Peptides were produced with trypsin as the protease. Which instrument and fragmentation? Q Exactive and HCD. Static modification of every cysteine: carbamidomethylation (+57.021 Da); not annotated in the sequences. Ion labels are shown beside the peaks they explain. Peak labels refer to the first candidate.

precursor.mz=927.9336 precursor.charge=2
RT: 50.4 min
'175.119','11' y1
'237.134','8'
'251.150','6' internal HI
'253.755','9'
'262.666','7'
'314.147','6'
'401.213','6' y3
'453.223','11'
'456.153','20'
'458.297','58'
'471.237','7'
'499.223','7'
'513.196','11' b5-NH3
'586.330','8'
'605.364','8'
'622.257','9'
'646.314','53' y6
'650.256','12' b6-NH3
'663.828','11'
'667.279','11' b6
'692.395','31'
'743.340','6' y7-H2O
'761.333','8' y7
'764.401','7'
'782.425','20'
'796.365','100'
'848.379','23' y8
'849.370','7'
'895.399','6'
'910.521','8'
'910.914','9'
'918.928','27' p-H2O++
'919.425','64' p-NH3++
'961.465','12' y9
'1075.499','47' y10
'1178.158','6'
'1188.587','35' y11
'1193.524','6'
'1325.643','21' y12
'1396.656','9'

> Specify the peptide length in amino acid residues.
Length: 17 residues.

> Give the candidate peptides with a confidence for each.
* QESNAHINISDGSTPER [secure]